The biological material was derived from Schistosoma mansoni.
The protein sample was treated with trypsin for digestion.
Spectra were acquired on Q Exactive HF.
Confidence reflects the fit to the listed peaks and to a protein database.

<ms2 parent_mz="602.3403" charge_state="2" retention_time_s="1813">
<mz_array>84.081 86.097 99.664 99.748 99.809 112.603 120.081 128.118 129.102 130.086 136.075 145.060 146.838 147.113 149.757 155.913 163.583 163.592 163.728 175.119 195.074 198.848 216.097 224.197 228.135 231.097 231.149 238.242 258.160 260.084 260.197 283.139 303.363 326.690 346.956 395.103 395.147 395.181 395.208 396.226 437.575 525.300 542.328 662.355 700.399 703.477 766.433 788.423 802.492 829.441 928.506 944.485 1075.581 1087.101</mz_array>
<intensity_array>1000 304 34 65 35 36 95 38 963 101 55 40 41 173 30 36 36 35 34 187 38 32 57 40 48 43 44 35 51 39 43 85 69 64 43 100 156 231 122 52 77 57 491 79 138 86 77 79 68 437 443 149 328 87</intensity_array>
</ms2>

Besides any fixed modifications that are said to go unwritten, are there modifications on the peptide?
No, none.

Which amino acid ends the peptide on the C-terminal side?
Residue: lysine (K).

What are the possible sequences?
KFVESAPANIK
Estimated confidence: 0.99
Close rivals: nothing close

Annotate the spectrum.
84.08 immonium K-NH3, 86.10 immonium L/I, 120.08 immonium F, 129.10 y1-H2O, 130.09 y1-NH3, 147.11 y1, 258.16 b2-H2O, 260.20 y2, 283.14 internal PAN, 396.23 internal PANI, 525.30 y5-NH3, 542.33 y5, 662.36 b6, 700.40 y7, 829.44 y8, 928.51 y9, 944.49 b9, 1075.58 y10

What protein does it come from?
Mitochondrial 60S ribosomal protein L7/L12,putative (G4LVG9), residues 146 to 156.

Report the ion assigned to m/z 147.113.
m/z 147.113 is labelled y1, which refers to the last residue (K), charge 1+.

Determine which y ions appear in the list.
y1, y2, y5, y7, y8, y9 and y10.

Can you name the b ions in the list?
b6 and b9.